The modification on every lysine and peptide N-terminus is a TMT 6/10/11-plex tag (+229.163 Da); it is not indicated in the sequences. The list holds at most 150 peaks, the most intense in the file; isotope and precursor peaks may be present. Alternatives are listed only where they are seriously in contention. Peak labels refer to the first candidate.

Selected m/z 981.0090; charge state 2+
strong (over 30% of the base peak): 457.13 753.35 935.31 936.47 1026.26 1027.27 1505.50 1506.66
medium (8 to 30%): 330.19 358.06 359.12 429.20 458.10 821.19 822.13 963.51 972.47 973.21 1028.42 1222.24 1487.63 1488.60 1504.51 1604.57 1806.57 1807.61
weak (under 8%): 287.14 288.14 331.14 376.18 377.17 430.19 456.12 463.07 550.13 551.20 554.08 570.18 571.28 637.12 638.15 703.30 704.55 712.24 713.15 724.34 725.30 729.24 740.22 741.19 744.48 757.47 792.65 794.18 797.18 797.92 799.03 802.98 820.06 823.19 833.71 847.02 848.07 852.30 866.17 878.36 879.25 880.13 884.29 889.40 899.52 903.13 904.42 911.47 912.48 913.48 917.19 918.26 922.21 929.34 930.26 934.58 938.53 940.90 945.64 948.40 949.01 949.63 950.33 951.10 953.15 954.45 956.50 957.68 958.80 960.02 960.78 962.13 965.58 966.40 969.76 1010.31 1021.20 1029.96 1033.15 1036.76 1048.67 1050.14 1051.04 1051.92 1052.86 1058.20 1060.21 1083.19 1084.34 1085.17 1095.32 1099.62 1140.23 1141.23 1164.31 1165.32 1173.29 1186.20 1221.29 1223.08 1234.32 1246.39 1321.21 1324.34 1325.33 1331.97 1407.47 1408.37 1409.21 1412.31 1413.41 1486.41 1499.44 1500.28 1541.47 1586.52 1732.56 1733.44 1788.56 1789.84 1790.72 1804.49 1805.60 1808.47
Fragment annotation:
b3+ 457.13
y8+ 935.31
b8+ 1026.26
y13++ 753.35
y13+ 1504.51
b2+ 358.06
a3+ 429.20
b3+ isotope 458.10
a2+ 330.19
y13-NH3+ 1487.63
y13-NH3+ isotope 1488.60
y6+ 821.19
b5+ 740.22
b7+ 911.47
y4+ 637.12
y1+ 376.18
y2+ 463.07
y3+ 550.13
y7+ 878.36
b1+ 287.14
b7+ isotope 912.48
y5+ 724.34
Candidate: GAVPWGNDGGPSSSSK
Confidence in the match: almost certain, 99%
Monoisotopic mass: 1960.0056 Da
Precursor error: -1.1 ppm
Bond coverage: 13 of 15
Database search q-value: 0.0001
From protein: Arf-GAP with SH3 domain, ANK repeat and PH domain-containing protein 1 (ASAP1, Q9ULH1)
Position in protein: 853-868
Taxon: Homo sapiens
Residues whose order the peaks leave open: P4-W5, G6-N7

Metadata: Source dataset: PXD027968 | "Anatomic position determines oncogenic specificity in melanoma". The material is from Homo sapiens. Conditions of this sample: strain: WM3918; material: melanoma cells; genotype: CRKL overexpression; extract: anti-V5 immunoprecipitation; multiplexed groups: V5-tagged CRKL bait (6 replicates) and untagged CRKL control (5 replicates). Digest: trypsin. Fragmentation: CID; instrument: Orbitrap Fusion Lumos. Fragment tolerance: 0.5 m/z.